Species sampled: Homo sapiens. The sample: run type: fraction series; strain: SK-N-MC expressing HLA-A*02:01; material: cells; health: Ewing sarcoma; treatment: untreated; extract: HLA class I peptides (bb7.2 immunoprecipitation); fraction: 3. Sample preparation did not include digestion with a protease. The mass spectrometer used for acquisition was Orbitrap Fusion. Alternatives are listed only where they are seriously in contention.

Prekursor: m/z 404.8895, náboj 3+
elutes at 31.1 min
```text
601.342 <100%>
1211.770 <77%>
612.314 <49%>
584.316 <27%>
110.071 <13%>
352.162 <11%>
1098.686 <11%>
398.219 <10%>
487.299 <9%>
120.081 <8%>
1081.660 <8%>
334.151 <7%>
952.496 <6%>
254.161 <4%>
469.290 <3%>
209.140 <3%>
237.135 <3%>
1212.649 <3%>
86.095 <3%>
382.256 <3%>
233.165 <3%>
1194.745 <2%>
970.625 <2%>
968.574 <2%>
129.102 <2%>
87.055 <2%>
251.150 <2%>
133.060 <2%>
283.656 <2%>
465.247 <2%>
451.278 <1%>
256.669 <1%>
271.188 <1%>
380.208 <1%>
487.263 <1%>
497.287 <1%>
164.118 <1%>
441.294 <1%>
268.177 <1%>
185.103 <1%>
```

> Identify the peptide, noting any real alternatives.
FLHVDPRKSN
Match confidence: 0.99
Next best: none

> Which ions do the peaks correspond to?
133.060 [y1] | 601.342 [y5] | 952.496 [y8] | 398.219 [b3] | 497.287 [b4] | 612.314 [b5] | 487.263 [y4-NH3] | 584.316 [y5-NH3] | 380.208 [b3-H2O] | 233.165 [a2] | 469.290 [a4] | 1212.649 [parent] | 209.140 [int HV-CO] | 237.135 [int HV] | 251.150 [int LH] | 254.161 [int PR] | 352.162 [int HVD] | 382.256 [int PRK] | 465.247 [int LHVD] | 86.095 [imm(L/I)] | 87.055 [imm(N)] | 110.071 [imm(H)] | 120.081 [imm(F)]